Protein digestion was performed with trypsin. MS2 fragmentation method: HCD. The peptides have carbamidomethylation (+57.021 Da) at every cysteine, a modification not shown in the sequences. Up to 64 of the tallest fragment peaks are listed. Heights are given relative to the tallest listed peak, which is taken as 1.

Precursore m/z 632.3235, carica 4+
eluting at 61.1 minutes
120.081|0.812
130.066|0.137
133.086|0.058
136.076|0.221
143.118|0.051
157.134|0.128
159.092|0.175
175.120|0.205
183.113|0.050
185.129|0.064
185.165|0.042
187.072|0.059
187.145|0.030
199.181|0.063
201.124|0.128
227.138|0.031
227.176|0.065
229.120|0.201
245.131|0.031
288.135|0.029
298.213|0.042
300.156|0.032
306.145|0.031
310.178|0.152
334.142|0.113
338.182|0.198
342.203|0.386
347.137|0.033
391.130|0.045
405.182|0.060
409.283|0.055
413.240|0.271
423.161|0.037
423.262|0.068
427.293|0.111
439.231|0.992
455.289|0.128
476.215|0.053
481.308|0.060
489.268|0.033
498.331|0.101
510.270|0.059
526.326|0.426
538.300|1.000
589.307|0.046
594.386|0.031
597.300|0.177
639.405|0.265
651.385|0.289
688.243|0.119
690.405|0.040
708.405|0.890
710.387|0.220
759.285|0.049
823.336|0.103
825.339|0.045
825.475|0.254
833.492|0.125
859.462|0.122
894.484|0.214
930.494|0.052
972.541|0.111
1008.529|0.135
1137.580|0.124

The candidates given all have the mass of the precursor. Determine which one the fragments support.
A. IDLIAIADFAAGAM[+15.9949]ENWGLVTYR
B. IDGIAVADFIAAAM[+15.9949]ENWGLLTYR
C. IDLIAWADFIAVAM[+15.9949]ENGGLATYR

Selected: A, IDLIAIADFAAGAM[+15.9949]ENWGLVTYR. b and y ions matched to peaks: 16 for A, 4 for B and 8 for C.

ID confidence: firm
Identified fragments: 175.120 y1, 338.182 y2, 439.231 y3, 538.300 y4, 651.385 y5, 708.405 y6, 894.484 y7, 1008.529 y8, 1137.580 y9, 229.120 b2, 342.203 b3, 455.289 b4, 526.326 b5, 639.405 b6, 825.475 b8, 972.541 b9, 690.405 y6-H2O, 201.124 a2, 427.293 a4, 498.331 a5, 157.134 int. IA-CO, 185.129 int. IA, 187.072 int. AD, 199.181 int. LI-CO, 227.176 int. LI, 298.213 int. LIA, 300.156 int. IAD, 334.142 int. ADF, 347.137 int. AGAM[+15.9949], 391.130 int. M[+15.9949]EN, 413.240 int. DLIA, 120.081 imm. F, 136.076 imm. Y, 159.092 imm. W